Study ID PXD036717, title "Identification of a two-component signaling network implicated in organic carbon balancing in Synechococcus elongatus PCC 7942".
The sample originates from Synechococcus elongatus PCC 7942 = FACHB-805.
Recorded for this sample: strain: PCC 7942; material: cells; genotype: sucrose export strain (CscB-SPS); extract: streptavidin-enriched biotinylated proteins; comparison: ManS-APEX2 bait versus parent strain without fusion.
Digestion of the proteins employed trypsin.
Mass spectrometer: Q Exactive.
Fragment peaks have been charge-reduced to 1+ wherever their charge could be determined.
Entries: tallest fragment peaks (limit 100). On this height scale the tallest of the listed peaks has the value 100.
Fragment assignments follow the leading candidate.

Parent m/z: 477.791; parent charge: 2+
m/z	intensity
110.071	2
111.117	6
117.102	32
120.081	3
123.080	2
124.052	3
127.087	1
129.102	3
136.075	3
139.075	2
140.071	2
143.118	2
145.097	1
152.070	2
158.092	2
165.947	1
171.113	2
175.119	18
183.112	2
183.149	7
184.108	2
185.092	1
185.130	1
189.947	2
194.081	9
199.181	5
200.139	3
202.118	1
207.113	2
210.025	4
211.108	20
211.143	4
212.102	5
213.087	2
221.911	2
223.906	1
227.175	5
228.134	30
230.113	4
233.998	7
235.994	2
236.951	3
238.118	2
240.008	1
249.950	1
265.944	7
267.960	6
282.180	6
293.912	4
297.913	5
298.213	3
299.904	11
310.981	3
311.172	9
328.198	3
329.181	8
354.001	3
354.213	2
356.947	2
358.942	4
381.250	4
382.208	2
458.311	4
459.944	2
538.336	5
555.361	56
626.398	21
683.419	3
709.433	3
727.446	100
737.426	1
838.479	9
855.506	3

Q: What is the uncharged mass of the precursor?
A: That works out to 953.567 Da: (m/z − 1.00728) × 2.

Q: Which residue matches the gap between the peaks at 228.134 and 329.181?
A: It works out to 101.047, which fits threonine (T) (residue mass 101.048).

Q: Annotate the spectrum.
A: 143.118 internal-AV-CO, 158.092 y1-NH3, 171.113 internal-AV, 175.119 y1, 183.149 internal-PI-CO, 185.130 internal-IA, 200.139 a2, 202.118 internal-QT-CO, 211.108 b2-NH3, 211.143 internal-PI, 212.102 internal-QT-H2O, 228.134 b2, 230.113 internal-QT, 282.180 internal-API, 311.172 b3-H2O, 328.198 y3-NH3, 329.181 b3, 381.250 internal-PIAV, 382.208 b4-H2O, 458.311 y4, 538.336 y5-NH3, 555.361 y5, 626.398 y6, 709.433 y7-H2O, 727.446 y7, 838.479 y8-NH3, 855.506 y8

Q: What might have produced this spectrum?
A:
1) VQTAPIAVR	0.99

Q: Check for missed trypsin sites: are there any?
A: The peptide contains none.

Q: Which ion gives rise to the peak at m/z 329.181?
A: The peak at m/z 329.181 belongs to b3, i.e. the first 3 residues (VQT), charge 1+.